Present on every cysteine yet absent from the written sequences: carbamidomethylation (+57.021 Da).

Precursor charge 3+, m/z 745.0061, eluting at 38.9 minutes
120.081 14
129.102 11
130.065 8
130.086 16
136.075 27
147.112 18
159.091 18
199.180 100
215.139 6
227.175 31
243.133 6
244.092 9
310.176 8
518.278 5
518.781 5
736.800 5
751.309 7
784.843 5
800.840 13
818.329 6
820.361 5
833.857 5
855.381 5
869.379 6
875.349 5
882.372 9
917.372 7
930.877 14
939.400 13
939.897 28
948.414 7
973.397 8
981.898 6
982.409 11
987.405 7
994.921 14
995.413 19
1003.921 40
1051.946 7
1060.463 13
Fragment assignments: y1 147.112, y2 310.176, y12^2+ 751.309, y13^2+ 800.840, y14^2+ 882.372, y15^2+ 939.400, y16^2+ 1003.921, y17^2+ 1060.463, b2 227.175, b14^2+ 833.857, b15^2+ 869.379, y1-H2O 129.102, y1-NH3 130.086, y15-NH3^2+ 930.877, y16-H2O^2+ 994.921, y16-NH3^2+ 995.413, y17-NH3^2+ 1051.946, a2 199.180, internal LE-CO 215.139, internal LE 243.133, internal EN 244.092, imm. Y 136.075, imm. W 159.091, y15^2+ isotope 939.897
Possible sequences: {"LLENYVIEQCTGHAAWYK plus a calcium ion in place of two protons (+37.947 Da), site not determined": "90%"}
Protein: Lectin (LOC106597314, A0A1S3QVR5) | Protein's organism: Salmo salar

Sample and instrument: Organism(s): Salmo salar. The sample: material: blood serum. Enzymatic digestion was performed using trypsin. MS2 spectra: HCD, acquired on Q Exactive.